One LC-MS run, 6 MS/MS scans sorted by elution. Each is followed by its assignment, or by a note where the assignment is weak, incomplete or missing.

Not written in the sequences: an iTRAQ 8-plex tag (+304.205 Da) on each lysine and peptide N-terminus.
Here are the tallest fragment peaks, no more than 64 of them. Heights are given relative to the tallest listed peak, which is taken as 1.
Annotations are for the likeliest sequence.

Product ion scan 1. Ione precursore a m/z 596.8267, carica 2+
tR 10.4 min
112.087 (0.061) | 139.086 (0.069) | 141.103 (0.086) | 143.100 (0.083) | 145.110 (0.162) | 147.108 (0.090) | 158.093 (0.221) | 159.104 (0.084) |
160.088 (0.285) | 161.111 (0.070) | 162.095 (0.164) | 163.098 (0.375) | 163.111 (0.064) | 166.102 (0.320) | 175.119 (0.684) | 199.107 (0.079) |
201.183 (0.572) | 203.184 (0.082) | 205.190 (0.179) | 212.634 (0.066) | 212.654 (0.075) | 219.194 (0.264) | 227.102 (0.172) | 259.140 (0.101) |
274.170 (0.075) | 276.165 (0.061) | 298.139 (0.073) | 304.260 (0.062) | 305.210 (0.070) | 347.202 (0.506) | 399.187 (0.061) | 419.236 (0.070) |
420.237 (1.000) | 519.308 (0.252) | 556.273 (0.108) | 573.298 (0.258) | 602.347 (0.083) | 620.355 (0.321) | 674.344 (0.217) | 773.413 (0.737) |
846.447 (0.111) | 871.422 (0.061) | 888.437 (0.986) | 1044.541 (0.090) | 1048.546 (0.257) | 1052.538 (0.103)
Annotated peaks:
* 420.237 = b1
* 773.413 = y7
* 175.119 = y1
* 347.202 = y3
* 620.355 = b3
* 573.298 = y5
* 519.308 = b2
* 158.093 = y1-NH3
* 674.344 = y6
* 227.102 = int(PE)
* 846.447 = b5
* 556.273 = y5-NH3
* 259.140 = y2-NH3
* 602.347 = b3-H2O
* 199.107 = int(TP)
* 298.139 = int(PEA)
* 305.210 = cleaved tag
* 112.087 = imm R-NH3
* 276.165 = y2
* 399.187 = int(TPEA)
Peptide candidates:
- DVTPEATR | 0.99
Calculated monoisotopic mass: 1191.6402 Da; Error: -1.2 ppm; Bond coverage: 6 of 7; Residues whose order the peaks leave open: P4-E5

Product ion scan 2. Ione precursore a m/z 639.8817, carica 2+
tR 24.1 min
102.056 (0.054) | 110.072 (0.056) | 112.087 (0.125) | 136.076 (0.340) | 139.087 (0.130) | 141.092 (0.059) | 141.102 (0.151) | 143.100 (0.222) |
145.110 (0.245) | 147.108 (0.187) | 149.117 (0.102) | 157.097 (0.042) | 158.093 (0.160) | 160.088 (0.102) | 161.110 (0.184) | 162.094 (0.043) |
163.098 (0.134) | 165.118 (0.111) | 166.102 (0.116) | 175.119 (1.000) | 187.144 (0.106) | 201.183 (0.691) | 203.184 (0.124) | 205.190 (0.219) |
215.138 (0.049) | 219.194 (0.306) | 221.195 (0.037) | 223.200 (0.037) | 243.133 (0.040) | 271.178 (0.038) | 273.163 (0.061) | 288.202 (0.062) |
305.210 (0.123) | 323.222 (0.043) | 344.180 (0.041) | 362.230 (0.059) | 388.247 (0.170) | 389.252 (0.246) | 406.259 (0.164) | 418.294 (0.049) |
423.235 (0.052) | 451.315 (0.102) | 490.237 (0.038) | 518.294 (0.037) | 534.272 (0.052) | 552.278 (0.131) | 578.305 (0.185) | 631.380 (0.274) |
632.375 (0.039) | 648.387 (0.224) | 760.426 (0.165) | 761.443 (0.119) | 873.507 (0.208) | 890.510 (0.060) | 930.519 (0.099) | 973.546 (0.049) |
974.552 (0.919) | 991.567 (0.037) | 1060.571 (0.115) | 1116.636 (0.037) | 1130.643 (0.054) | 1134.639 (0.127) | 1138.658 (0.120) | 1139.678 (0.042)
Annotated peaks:
* 175.119 = y1
* 631.380 = y5
* 389.252 = y3
* 648.387 = b3
* 873.507 = y7
* 760.426 = y6
* 406.259 = b1
* 158.093 = y1-NH3
* 112.087 = imm R-NH3
* 305.210 = cleaved tag
* 288.202 = y2
* 890.510 = b5
* 102.056 = imm E
* 973.546 = b6-H2O
* 344.180 = int(LET)
* 271.178 = y2-NH3
* 991.567 = b6
* 518.294 = y4
Peptide candidates:
- TIELETLR | 0.70
- TIEIETLR | 0.30
Leucine and isoleucine cannot be told apart here.

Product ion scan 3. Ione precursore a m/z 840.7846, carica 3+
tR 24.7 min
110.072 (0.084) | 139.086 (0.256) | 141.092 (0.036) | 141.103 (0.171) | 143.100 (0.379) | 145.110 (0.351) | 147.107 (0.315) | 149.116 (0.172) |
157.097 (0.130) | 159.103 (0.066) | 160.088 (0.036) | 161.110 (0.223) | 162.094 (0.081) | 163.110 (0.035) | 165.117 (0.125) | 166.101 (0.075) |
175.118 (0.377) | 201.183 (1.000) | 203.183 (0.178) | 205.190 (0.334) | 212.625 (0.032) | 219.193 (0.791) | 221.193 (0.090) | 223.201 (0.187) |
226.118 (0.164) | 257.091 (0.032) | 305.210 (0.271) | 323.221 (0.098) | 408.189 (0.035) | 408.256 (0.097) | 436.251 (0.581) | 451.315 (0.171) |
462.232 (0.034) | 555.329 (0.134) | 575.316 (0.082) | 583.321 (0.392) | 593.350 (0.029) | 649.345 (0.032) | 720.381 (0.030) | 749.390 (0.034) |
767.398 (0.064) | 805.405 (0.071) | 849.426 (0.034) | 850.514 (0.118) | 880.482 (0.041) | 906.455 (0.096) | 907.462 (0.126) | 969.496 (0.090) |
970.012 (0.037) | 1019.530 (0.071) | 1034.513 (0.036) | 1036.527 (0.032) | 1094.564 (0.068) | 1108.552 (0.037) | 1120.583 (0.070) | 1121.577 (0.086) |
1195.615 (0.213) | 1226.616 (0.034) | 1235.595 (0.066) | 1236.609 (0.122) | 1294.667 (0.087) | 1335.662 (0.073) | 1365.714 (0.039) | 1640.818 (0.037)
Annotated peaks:
* 436.251 = b1
* 583.321 = b2
* 175.118 = y1
* 305.210 = cleaved tag
* 1195.615 = y7
* 555.329 = a2
* 850.514 = y4
* 408.256 = a1
* 969.496 = y15++
* 1294.667 = y8
* 1094.564 = y6
* 767.398 = b4
* 880.482 = b5
* 1365.714 = y9
* 1640.818 = y12
* 1034.513 = y16-NH3++
* 1226.616 = b9
* 749.390 = b4-H2O
* 1036.527 = b7-H2O
Peptide candidates:
- MFPSLSSTAVTEDKNER | 0.90
Calculated monoisotopic mass: 2519.3151 Da; Error: +6.7 ppm; Bond coverage: 10 of 16; Residues whose order the peaks leave open: P3-S4, S6-T8, E12-D13, K14-E16

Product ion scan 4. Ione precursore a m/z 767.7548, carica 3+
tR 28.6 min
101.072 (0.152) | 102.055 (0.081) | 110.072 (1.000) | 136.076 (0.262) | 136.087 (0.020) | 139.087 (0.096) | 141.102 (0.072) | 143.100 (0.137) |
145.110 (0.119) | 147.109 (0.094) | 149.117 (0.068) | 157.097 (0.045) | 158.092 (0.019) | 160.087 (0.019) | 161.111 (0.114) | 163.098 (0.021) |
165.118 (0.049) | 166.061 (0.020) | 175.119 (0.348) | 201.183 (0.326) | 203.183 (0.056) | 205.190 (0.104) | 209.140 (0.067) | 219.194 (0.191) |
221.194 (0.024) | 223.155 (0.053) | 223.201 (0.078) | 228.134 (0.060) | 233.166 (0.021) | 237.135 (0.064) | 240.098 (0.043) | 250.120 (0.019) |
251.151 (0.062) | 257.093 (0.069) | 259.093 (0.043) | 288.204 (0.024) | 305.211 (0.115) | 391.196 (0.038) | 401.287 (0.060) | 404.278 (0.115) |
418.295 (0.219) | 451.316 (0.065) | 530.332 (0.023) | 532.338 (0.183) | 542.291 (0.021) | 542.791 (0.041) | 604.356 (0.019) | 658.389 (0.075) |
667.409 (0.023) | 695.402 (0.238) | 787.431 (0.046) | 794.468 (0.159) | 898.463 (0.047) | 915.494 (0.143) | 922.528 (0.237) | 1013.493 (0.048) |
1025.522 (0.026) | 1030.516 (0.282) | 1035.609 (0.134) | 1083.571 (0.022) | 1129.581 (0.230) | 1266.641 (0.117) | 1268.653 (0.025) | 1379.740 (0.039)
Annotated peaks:
* 110.072 = imm H
* 175.119 = y1
* 1030.516 = y8
* 136.076 = imm Y
* 695.402 = b3
* 922.528 = b5
* 1129.581 = y9
* 418.295 = b1
* 532.338 = b2
* 794.468 = b4
* 101.072 = imm Q
* 915.494 = y7
* 1035.609 = b6
* 1266.641 = y10
* 305.211 = cleaved tag
* 102.055 = imm E
* 658.389 = y5
* 209.140 = int(HV-CO)
* 237.135 = int(HV)
* 251.151 = int(LH)
* 228.134 = int(VQ)
* 401.287 = y3
* 223.155 = int(LH-CO)
* 1013.493 = y8-NH3
* 898.463 = y7-NH3
* 787.431 = y6
* 1379.740 = y11
* 391.196 = int(YVQ)
* 288.204 = y2
* 530.332 = y4
* 667.409 = a3
* 158.092 = y1-NH3
Peptide candidates:
- INYVQLHVDQEQELIR | 0.99
Calculated monoisotopic mass: 2300.2431 Da; Error: -0.3 ppm; Bond coverage: 15 of 15; Residues whose order the peaks leave open: none

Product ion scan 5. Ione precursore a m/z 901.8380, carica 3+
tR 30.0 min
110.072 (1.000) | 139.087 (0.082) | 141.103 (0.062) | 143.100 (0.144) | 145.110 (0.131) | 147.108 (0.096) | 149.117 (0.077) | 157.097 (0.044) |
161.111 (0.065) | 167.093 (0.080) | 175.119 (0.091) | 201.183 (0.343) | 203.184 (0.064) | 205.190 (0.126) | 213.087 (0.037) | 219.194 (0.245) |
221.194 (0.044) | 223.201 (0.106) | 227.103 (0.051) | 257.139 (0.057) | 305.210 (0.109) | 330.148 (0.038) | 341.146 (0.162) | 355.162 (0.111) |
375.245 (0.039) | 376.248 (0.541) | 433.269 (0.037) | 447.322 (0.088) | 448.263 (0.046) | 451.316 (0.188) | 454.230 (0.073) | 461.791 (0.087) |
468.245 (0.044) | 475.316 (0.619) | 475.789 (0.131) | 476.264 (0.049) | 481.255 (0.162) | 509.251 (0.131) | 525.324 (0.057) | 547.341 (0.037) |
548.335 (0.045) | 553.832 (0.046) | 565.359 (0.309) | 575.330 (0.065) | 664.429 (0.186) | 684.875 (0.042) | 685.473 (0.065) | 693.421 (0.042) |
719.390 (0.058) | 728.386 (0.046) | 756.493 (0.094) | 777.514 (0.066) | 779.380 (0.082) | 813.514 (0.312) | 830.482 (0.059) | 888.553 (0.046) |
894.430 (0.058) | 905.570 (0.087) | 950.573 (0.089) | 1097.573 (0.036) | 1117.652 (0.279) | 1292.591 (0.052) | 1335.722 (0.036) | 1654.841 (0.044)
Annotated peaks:
* 110.072 = imm H
* 475.316 = b2
* 376.248 = b1
* 813.514 = b6
* 565.359 = y2
* 1117.652 = y7
* 451.316 = y1
* 664.429 = y3
* 341.146 = int(PDQ)
* 475.789 = b7++
* 305.210 = cleaved tag
* 756.493 = b5
* 950.573 = b7
* 447.322 = a2
* 905.570 = y5
* 454.230 = int(PDQL)
* 777.514 = y4
* 575.330 = int(PLAGHV)
* 719.390 = b12-H2O++
* 525.324 = b8++
* 476.264 = int(PLAGH)
* 553.832 = b9++
* 888.553 = y5-NH3
* 548.335 = y2-NH3
* 1654.841 = y12
* 157.097 = int(VG)
* 684.875 = b11++
* 213.087 = int(PD)
* 1335.722 = y9
Peptide candidates:
- AVPLAGHVGFDSMPDQLVNK | 0.90
Calculated monoisotopic mass: 2702.4675 Da; Error: +9.1 ppm; Bond coverage: 14 of 19; Residues whose order the peaks leave open: P3-A5, F10-D11, S12-M13, P14-D15

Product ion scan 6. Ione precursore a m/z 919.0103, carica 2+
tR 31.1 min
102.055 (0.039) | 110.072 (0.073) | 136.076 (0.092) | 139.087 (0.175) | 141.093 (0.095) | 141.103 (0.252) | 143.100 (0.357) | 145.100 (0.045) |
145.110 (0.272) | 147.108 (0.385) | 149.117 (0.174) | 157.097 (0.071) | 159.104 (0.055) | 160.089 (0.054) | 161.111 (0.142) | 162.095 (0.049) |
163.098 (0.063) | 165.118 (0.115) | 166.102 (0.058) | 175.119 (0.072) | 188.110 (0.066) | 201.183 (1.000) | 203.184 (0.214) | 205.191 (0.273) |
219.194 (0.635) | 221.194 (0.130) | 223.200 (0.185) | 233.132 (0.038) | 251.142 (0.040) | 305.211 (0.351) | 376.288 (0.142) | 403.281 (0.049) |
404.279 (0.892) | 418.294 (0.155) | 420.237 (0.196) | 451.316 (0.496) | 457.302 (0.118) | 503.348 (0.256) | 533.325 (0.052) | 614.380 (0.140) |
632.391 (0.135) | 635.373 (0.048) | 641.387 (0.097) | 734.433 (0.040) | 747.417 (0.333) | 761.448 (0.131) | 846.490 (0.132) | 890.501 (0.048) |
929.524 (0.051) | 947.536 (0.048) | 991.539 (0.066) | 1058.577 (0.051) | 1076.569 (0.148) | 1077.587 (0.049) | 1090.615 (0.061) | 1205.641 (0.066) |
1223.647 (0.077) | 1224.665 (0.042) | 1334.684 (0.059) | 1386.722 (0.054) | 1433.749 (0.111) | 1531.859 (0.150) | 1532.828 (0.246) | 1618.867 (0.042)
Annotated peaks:
* 404.279 = b1
* 451.316 = y1
* 305.211 = cleaved tag
* 747.417 = b4
* 503.348 = b2
* 1076.569 = b7
* 376.288 = a1
* 614.380 = y2
* 632.391 = b3
* 846.490 = b5
* 761.448 = y3
* 1433.749 = y9
* 136.076 = imm Y
* 1223.647 = b8
* 991.539 = y5
* 1205.641 = y7
* 1090.615 = y6
* 1334.684 = y8
* 1386.722 = b9
* 1058.577 = b7-H2O
* 929.524 = b6-H2O
* 947.536 = b6
* 890.501 = y4
* 102.055 = imm E
Peptide candidates:
- VVEDVTEFYK | 0.99
Calculated monoisotopic mass: 1836.0130 Da; Error: -3.8 ppm; Bond coverage: 9 of 9; Residues whose order the peaks leave open: none

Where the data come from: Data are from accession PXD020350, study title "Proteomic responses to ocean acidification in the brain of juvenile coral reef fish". Sample from Acanthochromis polyacanthus. Whole brain proteins from AllPrep flow-through, acetone precipitated, urea lysis, trypsin digestion, Sep-Pak desalting, iTRAQ 8-plex labelling of pooled samples, SCX fractionation into 15 fractions, nanoLC-MS/MS on Q Exactive HF, positive mode, top-10 HCD, three technical replicates. The sample: material: whole brain; time: juvenile, 5 weeks old; extract: protein, tryptic peptides, SCX fractionated; mixed channels: control and elevated CO2 (short-term, long-term, inter-generational) for sensitive and tolerant parental phenotypes. Protease for the digest: trypsin. Source instrument: Q Exactive HF.